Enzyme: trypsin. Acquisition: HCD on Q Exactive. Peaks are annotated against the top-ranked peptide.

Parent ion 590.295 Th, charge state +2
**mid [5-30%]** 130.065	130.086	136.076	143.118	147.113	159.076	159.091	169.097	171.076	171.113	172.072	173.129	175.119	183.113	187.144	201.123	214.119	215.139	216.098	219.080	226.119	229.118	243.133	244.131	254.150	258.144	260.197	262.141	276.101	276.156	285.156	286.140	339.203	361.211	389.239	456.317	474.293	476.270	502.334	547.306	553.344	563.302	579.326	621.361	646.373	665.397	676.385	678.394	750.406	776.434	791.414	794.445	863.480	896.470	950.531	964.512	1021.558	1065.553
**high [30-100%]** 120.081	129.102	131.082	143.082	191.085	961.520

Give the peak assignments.
  147.113 y1+ +K
  276.156 y2+ +E
  389.239 y3+ +L
  476.270 y4+ +S
  563.302 y5+ +S
  676.385 y6+ +I
  791.414 y7+ +D
  961.520 y9+ +GI
  219.080 b2+ +SM
  276.101 b3+ +G
  129.102 y1-H2O+
  130.086 y1-NH3+
  258.144 y2-H2O+
  191.085 a2+
  286.140 internal GID

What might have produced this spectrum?
SMGIDISSLEK 90%

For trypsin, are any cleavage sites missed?
Zero.

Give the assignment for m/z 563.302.
That's y5+ at m/z 563.302, in other words the last 5 residues (SSLEK), charge 1+.